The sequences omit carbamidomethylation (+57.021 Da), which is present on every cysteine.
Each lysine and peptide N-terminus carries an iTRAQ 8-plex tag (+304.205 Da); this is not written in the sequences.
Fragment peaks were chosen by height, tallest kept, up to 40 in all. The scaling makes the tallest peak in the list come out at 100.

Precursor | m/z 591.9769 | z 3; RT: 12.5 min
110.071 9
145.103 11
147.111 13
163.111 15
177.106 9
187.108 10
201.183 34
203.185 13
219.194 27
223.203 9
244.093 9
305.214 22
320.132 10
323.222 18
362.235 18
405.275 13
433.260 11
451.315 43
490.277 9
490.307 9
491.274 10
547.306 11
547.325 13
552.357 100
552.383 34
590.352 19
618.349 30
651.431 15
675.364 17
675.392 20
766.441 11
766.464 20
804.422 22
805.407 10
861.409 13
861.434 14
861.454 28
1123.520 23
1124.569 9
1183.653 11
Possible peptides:
  GAGGAGEGFDVTK | 99%
Chemical formula: C63[13C]14H124N20[15N]2O25 | Monoisotopic mass: 1772.9518 Da | Precursor error: -24.2 ppm | Explained intensity: 48% | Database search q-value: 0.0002 | Observed mass: 1772.909 Da
Explained peaks: 244.093 (internal-GEG), 362.235 (b1), 405.275 (a2), 451.315 (y1), 547.306 (b4), 552.357 (y2), 590.352 (a5), 618.349 (b5), 651.431 (y3), 675.364 (b6), 766.464 (y4), 804.422 (b7), 861.434 (b8), 1123.520 (b10)

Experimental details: Origin (species): Arachis hypogaea. The proteins had been digested by trypsin. The spectra were recorded on TripleTOF 5600.